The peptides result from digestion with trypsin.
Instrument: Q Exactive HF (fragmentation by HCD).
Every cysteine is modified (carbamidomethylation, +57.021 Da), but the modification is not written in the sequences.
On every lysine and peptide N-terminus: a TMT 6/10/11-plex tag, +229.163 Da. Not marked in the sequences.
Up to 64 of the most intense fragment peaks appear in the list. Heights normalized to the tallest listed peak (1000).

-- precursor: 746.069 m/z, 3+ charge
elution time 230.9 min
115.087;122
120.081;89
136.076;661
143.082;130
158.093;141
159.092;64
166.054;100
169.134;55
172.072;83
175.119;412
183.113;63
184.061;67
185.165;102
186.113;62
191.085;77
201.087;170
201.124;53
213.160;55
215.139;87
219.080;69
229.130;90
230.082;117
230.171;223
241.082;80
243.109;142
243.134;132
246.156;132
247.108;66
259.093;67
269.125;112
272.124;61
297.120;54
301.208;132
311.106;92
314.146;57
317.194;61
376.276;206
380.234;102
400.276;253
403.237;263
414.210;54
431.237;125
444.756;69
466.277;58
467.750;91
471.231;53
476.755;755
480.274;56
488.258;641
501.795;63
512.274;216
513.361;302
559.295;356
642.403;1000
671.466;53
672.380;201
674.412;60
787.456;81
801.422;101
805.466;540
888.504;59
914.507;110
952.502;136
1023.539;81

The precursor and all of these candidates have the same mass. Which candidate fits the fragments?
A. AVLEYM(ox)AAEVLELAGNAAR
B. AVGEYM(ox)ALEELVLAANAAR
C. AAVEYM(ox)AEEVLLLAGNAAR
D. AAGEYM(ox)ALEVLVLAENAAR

It's A: AVLEYM(ox)AAEVLELAGNAAR. Matched b and y ions stand at 16 for A, 6 for B, 8 for C and 5 for D.

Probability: 0.99
Annotated peaks:
m/z 175.119: y1
m/z 246.156: y2
m/z 317.194: y3
m/z 431.237: y4
m/z 488.258: y5
m/z 559.295: y6
m/z 672.380: y7
m/z 801.422: y8
m/z 914.507: y9
m/z 301.208: b1
m/z 400.276: b2
m/z 513.361: b3
m/z 642.403: b4
m/z 805.466: b5
m/z 952.502: b6
m/z 1023.539: b7
m/z 158.093: y1-NH3
m/z 229.130: y2-NH3
m/z 414.210: y4-NH3
m/z 471.231: y5-NH3
m/z 787.456: b5-H2O
m/z 888.504: b6-CH4SO
m/z 115.087: internal-AA-CO
m/z 143.082: internal-AA
m/z 172.072: internal-GN
m/z 185.165: internal-VL-CO
m/z 191.085: internal-M(ox)A-CO
m/z 201.087: internal-AE
m/z 213.160: internal-VL
m/z 215.139: internal-LE-CO
m/z 219.080: internal-M(ox)A
m/z 243.109: internal-AGN
m/z 243.134: internal-LE
m/z 272.124: internal-AAE
m/z 311.106: internal-YM(ox)
m/z 314.146: internal-AGNA
m/z 136.076: Imm-Y
m/z 230.171: cleaved tag